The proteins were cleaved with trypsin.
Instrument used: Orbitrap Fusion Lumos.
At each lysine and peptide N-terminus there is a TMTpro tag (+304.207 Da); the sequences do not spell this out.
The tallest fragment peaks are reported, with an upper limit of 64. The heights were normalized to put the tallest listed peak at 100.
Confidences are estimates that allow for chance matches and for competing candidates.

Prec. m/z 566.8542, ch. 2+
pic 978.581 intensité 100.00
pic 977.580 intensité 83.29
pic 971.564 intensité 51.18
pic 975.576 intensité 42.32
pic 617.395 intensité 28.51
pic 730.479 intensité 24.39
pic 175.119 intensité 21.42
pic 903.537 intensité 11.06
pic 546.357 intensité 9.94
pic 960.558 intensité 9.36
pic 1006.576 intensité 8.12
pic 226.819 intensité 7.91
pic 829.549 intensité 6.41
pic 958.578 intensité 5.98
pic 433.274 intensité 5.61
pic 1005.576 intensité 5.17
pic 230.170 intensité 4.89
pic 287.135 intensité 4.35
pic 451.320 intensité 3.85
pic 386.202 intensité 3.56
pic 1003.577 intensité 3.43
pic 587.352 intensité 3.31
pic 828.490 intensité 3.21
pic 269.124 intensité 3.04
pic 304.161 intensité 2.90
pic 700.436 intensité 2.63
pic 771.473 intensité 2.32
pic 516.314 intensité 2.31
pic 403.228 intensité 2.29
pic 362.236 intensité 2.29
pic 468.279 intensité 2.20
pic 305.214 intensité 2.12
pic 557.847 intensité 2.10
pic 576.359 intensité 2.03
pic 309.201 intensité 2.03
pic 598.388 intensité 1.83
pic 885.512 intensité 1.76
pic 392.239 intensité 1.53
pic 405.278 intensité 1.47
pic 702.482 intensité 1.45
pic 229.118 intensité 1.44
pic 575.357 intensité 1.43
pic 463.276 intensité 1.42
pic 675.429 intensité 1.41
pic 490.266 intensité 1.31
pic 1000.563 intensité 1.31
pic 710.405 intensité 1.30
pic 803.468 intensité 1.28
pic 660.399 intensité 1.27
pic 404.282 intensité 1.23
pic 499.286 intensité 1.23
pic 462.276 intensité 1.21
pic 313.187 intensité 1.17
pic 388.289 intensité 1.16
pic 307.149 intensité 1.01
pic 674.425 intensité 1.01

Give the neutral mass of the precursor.
Result 1131.694 Da; calc: (m/z − 1.00728) × 2.

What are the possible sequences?
GALALVER - 99%

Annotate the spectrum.
175.12 [y1+], 287.14 [y2-NH3+], 304.16 [y2+], 305.21 [intact tag], 362.24 [b1+], 386.20 [y3-NH3+], 403.23 [y3+], 405.28 [a2+], 433.27 [b2+], 499.29 [y4-NH3+], 516.31 [y4+], 546.36 [b3+], 557.85 [parent-H2O++], 587.35 [y5+], 617.40 [b4+], 700.44 [y6+], 702.48 [a5+], 730.48 [b5+], 771.47 [y7+], 829.55 [b6+]

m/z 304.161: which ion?
You are looking at y2+ at m/z 304.161, which corresponds to the last 2 residues (ER), charge 1+.

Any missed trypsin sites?
Missed sites: 0.